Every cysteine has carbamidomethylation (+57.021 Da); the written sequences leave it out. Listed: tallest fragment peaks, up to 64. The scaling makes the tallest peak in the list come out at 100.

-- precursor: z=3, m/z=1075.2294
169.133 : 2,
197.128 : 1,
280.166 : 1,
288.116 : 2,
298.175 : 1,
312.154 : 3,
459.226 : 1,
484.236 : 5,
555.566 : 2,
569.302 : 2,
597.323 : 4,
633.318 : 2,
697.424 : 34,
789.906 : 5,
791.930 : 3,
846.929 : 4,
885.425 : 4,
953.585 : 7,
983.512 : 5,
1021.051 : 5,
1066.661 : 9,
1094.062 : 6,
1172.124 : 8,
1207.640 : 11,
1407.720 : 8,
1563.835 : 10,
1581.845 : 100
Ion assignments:
169.13: internal-PV-CO
197.13: internal-PV
280.17: internal-PVT-H2O
288.12: internal-TGE
298.18: internal-PVT
312.15: b3
484.24: internal-PVTGE
569.30: b6
597.32: internal-PVTGEI
697.42: y6
846.93: y16-NH3^2
953.59: y9
1066.66: y10
1563.84: y15-H2O
1581.85: y15
Peptide matches:
  VDPVTGEIAGVFESIQPSDTDLGAKPPKDIK (60%)
  other (40%)
Observed mass: 3222.666 Da

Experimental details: Species sampled: Chlamydomonas reinhardtii. Sample conditions: material: cells, membrane-enriched pellet; treatment: UV-B; time: 16 h; medium: High Salt Medium. Proteolysis was carried out with trypsin. MS/MS acquired on Q Exactive HF.